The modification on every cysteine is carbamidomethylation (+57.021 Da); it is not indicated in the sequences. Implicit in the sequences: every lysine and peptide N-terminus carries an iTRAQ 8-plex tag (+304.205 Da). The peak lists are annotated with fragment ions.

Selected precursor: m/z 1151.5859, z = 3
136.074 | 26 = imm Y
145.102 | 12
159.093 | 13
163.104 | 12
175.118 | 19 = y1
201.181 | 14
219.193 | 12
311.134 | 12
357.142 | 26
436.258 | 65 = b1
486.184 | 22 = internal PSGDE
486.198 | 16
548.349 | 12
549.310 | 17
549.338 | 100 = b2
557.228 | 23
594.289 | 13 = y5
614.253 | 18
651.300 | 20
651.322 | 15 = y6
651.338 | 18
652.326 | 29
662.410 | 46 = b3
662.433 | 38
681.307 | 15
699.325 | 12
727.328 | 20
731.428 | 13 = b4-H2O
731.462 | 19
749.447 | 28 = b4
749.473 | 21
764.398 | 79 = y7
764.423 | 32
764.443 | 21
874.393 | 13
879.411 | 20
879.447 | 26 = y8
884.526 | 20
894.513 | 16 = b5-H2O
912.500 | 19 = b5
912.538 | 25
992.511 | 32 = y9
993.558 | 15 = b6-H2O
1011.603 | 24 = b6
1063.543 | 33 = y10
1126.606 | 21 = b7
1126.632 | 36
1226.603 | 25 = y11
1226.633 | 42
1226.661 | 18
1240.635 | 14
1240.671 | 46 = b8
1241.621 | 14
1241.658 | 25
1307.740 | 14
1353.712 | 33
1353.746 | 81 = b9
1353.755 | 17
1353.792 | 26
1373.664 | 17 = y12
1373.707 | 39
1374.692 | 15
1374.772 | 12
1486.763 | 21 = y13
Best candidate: MLISYVDNLPSGDEAGLFYALDLGGTNFR [near certain]
Elemental formula: C149[13C]7H238N37[15N]O48S; Calculated mass: 3451.7277 Da; Observed mass: 3451.736 Da; Residues the ladder does not order: P10-G16, G25-F28

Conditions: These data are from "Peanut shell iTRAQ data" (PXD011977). Source organism: Arachis hypogaea. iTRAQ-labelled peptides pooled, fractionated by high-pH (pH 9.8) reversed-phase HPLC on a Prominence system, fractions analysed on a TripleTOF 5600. Experimental condition: run type: fraction series; material: shell; extract: high-pH reversed-phase peptide fraction; itraq channels: mixed treatment conditions. The protease used was trypsin. Acquisition was done on TripleTOF 5600.